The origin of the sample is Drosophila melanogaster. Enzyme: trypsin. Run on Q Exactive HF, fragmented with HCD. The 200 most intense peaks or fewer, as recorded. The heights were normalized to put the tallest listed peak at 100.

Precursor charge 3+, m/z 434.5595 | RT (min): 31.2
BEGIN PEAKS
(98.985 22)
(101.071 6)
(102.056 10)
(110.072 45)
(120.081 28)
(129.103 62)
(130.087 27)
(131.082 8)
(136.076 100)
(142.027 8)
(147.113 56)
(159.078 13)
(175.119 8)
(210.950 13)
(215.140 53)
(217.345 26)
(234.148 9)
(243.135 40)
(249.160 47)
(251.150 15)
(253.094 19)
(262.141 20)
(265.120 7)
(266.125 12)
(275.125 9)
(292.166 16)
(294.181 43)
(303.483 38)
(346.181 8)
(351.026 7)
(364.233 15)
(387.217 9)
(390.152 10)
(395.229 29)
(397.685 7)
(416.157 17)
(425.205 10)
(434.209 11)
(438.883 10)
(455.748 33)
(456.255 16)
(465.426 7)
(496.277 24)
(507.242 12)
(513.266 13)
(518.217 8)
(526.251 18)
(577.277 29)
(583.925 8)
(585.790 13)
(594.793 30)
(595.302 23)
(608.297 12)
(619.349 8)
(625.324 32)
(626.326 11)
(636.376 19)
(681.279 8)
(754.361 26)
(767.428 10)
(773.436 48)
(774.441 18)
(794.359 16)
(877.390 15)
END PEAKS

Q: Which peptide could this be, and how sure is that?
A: LYDHHQITFK
Match confidence: firm
Could also be: none close

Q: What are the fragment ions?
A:
  136.076 imm Y
  129.103 y1-H2O
  147.113 y1
  215.140 int. IT
  773.436 y6
  249.160 a2
  110.072 imm H
  294.181 y2
  455.748 y7++
  594.793 y9++
  395.229 y3
  120.081 imm F
  130.087 y1-NH3
  253.094 int. DH
  636.376 y5
  774.441 y6 iso1
  416.157 int. YDH
  794.359 b6
  585.790 y9-H2O++
  513.266 y8++
  266.125 int. HQ
  390.152 int. DHH
  275.125 int. HH
  387.217 y6++
  619.349 y5-NH3
  397.685 b6++
  265.120 b4++
  101.071 imm Q